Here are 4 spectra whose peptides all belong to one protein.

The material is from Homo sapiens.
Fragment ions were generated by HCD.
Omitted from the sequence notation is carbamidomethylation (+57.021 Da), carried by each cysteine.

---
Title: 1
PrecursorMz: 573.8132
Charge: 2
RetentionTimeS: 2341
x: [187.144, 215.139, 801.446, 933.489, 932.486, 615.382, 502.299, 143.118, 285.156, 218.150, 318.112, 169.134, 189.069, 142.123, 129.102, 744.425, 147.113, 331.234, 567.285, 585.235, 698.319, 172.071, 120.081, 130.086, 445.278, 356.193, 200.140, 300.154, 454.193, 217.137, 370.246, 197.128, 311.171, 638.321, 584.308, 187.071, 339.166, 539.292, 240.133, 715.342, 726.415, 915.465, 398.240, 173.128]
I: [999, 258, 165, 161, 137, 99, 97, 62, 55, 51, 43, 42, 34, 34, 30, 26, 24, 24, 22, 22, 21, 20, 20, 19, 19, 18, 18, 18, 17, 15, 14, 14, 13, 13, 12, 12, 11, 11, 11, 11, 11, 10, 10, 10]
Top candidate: TLMGELGNIAK
Assignment confidence: almost certain, 99%
Ions assigned:
y1 147.113
y2 218.150
y3 331.234
y4 445.278
y5 502.299
y6 615.382
y7 744.425
y8 801.446
y9 932.486
b2 215.139
y1-H2O 129.102
y1-NH3 130.086
y2-H2O 200.140
y7-H2O 726.415
y9-NH3 915.465
b2-H2O 197.128
a2 187.144
GN internal 172.071
GE internal 187.071
MG internal 189.069
LGN internal 285.156
GEL internal 300.154
MGE internal 318.112
GNIA internal 356.193
LGNI internal 398.240
y9 M+1 933.489

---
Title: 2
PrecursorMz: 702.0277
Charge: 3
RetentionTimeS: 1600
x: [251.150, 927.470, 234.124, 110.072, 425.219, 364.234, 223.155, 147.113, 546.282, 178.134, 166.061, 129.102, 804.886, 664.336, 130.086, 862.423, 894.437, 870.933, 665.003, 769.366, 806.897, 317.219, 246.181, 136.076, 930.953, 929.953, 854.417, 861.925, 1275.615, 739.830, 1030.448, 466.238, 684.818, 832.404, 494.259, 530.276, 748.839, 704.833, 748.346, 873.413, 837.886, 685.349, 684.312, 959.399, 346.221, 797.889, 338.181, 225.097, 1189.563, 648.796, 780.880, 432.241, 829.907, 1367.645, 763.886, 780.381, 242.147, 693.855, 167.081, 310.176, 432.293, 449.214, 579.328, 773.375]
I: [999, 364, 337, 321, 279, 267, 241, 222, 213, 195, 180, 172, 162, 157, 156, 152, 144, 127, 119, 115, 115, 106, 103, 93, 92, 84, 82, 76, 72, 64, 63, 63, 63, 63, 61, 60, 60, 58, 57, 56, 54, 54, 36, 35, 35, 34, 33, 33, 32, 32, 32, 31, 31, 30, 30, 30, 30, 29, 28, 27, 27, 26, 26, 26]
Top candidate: LHIQSHISENRDEVEAVK
Assignment confidence: almost certain, 99%
Ions assigned:
y1 147.113
y2 246.181
y3 317.219
y9 2+ 530.276
y11 1275.615
y14 2+ 806.897
y15 2+ 870.933
y16 2+ 927.470
y17 3+ 664.336
b2 251.150
b3 364.234
b5 579.328
b13 2+ 780.381
b14 2+ 829.907
b15 2+ 894.437
b16 2+ 929.953
y1-H2O 129.102
y1-NH3 130.086
y14-H2O 2+ 797.889
y15-H2O 2+ 861.925
y15-NH3 2+ 862.423
b3-H2O 346.221
a2 223.155
SH internal 225.097
IQ internal 242.147
SHI internal 338.181
HIQS internal 466.238
immonium H 110.072
b13 2+ M+1 780.880

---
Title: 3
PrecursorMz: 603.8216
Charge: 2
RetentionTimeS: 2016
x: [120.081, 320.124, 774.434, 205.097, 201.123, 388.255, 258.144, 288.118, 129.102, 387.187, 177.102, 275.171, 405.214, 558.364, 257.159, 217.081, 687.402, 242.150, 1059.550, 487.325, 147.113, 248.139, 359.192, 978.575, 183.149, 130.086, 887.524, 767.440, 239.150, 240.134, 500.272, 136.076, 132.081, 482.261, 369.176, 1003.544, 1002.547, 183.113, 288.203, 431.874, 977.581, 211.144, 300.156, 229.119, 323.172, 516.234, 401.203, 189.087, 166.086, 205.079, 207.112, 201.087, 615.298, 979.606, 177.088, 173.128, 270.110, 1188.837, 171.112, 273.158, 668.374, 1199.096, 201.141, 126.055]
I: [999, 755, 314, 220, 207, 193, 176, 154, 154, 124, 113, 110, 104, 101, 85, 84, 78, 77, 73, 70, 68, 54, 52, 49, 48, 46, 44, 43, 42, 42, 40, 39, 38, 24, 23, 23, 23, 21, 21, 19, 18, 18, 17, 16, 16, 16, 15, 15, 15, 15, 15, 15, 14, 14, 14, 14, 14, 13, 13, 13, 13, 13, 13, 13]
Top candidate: FGDISEAVIQK
Assignment confidence: almost certain, 99%
Ions assigned:
y1 147.113
y2 275.171
y3 388.255
y4 487.325
y5 558.364
y6 687.402
y7 774.434
y8 887.524
y9 1002.547
b2 205.097
b3 320.124
y1-H2O 129.102
y1-NH3 130.086
y2-H2O 257.159
y2-NH3 258.144
a2 177.102
AV internal 171.112
IS-CO internal 173.128
IS-H2O internal 183.113
SE-CO internal 189.087
EA internal 201.087
IS internal 201.123
SE internal 217.081
DI internal 229.119
IQ internal 242.150
SEA-H2O internal 270.110
SEA internal 288.118
EAV internal 300.156
SEAV internal 387.187
ISEA internal 401.203
immonium F 120.081
y9 M+1 1003.544

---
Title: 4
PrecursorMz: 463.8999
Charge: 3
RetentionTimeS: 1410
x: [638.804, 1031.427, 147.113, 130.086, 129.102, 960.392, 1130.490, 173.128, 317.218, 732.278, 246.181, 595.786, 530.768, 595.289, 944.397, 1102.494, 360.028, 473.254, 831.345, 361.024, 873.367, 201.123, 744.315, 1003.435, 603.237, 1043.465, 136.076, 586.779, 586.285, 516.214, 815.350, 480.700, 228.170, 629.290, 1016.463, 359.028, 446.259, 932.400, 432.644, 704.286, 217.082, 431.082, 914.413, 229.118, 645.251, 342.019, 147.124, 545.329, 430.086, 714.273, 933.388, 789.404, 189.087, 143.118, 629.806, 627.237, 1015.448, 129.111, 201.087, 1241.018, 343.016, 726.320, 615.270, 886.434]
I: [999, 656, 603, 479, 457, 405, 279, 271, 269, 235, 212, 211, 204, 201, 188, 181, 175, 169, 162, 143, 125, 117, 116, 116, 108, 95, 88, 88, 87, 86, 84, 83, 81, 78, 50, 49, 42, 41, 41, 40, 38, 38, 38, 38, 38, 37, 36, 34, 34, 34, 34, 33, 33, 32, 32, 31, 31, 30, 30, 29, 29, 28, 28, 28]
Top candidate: ISEN(+0.98)RDEVEAVK
Assignment confidence: almost certain, 99%
Ions assigned:
y1 147.113
y2 246.181
y3 317.218
y4 446.259
y5 545.329
y7 789.404
y8 2+ 473.254
y9 2+ 530.768
y10 2+ 595.289
y11 2+ 638.804
b2 201.123
y1-H2O 129.102
y1-NH3 130.086
y2-H2O 228.170
y10-H2O 2+ 586.285
y10-NH3 2+ 586.779
a2 173.128
SE-CO internal 189.087
EA internal 201.087
SE internal 217.082
EV internal 229.118
y10 2+ M+1 595.786

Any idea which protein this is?
Guanine deaminase (GDA, Q9Y2T3).

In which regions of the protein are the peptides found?
TLMGELGNIAK (221-231), LHIQSHISENRDEVEAVK (235-252), ISENRDEVEAVK (241-252), FGDISEAVIQK (417-427).

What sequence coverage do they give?
9% coverage, from 40 of 454 residues.